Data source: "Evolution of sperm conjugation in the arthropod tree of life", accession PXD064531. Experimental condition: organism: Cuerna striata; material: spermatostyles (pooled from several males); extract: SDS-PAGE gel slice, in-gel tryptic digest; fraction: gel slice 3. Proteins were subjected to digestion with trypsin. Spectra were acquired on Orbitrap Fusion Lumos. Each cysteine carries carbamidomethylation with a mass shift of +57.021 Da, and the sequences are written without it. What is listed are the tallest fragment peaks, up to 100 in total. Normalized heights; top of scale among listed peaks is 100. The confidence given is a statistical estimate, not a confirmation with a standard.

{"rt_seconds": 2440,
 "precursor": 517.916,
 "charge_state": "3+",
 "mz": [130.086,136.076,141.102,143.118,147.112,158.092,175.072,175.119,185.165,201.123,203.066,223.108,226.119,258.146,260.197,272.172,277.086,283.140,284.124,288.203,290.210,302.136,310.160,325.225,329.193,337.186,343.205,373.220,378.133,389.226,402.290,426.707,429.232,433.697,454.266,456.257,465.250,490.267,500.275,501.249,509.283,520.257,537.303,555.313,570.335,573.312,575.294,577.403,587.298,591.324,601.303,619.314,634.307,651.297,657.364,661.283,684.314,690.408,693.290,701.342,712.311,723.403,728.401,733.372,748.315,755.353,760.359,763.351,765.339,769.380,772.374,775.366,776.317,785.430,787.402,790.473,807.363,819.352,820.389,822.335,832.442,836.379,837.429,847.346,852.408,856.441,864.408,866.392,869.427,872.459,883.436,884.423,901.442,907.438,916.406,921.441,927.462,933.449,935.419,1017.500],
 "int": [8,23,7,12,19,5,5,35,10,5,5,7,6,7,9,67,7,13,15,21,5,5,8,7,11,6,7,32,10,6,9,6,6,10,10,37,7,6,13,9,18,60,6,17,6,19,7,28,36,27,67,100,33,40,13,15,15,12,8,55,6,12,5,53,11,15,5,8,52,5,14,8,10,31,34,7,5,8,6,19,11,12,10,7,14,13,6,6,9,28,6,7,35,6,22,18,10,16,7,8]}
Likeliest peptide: KLM[+15.9949]ETPANMM[+15.9949]TPR
Match confidence: secure, 99%
Formula: C63H110N18O21S3; Observed mass: 1550.726 Da; Residues whose order the peaks leave open: K1-M3, E4-T5
Ion assignments: 158.092 (y1-NH3), 175.119 (y1), 272.172 (y2), 283.140 (internal PAN), 310.160 (b5²⁺), 325.225 (b3-CH4SO), 373.220 (y3), 378.133 (internal M[+15.9949]ET), 389.226 (b3), 454.266 (b4-CH4SO), 456.257 (y4-CH4SO), 520.257 (y4), 555.313 (b5-CH4SO), 587.298 (y5-CH4SO), 601.303 (b5-H2O), 619.314 (b5), 651.297 (y5), 701.342 (y6-CH4SO), 723.403 (b7-CH4SO), 748.315 (y6-NH3), 765.339 (y6), 772.374 (y7-CH4SO), 787.402 (b7), 819.352 (y7-NH3), 836.379 (y7), 869.427 (y8-CH4SO), 883.436 (b8-H2O), 884.423 (b8-NH3), 901.442 (b8), 916.406 (y8-NH3)